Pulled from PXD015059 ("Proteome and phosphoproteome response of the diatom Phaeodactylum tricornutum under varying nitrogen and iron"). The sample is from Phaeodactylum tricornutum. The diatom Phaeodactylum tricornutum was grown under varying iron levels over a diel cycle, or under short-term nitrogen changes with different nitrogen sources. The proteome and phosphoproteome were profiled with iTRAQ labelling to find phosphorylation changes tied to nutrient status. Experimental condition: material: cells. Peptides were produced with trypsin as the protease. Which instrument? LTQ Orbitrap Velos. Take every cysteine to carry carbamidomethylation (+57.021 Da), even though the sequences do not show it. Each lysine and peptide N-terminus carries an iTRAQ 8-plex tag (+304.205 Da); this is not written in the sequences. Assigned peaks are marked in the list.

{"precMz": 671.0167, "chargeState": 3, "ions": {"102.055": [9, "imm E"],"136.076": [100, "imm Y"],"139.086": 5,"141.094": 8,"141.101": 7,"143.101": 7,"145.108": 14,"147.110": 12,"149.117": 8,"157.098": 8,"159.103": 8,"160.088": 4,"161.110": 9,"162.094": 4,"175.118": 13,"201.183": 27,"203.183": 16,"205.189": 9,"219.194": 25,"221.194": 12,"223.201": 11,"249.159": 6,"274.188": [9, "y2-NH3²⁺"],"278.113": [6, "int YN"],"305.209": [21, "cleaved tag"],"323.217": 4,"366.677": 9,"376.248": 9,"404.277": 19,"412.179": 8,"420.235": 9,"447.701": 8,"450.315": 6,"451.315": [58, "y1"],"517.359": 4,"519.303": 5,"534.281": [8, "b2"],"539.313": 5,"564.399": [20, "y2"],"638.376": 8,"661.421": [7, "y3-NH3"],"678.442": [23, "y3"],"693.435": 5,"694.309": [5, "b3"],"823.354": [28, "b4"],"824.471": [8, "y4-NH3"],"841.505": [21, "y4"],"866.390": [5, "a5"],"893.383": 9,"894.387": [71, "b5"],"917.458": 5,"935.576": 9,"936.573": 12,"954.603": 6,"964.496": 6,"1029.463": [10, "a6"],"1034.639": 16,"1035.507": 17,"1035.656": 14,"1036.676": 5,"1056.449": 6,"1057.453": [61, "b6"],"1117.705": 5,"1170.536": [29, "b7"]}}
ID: NDCEAYLYNLK
Assignment confidence: 0.99
Alternatives: none in contention
Mods: only the fixed ones | Monoisotopic mass: 2010.0342 Da | Precursor mass error: -2.9 ppm | Bond coverage: 9 of 10 | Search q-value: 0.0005 | Taxon: Phaeodactylum tricornutum | Order taken from the database: N1-D2